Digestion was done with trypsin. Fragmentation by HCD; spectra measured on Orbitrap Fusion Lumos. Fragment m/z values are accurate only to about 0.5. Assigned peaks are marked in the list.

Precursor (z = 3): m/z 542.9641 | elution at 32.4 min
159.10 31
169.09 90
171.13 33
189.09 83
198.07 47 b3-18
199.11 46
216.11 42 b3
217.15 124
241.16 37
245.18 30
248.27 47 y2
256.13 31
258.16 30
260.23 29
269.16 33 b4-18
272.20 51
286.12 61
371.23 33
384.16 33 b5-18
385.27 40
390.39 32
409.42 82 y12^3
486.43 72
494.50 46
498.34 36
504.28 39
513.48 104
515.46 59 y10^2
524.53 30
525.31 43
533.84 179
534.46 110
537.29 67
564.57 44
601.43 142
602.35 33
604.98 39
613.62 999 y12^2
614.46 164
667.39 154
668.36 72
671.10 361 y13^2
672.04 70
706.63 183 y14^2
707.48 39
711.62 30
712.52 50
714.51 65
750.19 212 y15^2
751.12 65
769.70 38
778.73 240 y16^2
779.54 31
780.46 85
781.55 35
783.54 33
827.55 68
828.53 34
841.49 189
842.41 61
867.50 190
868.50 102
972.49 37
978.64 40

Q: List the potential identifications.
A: AGSADPVAIRDALAATK 99%

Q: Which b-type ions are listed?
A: b3.

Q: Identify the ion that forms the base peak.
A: m/z 613.62, ion y12^2, the last 12 residues (PVAIRDALAATK), charge 2+.

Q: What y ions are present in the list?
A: y2, y10, y12, y13, y14, y15 and y16.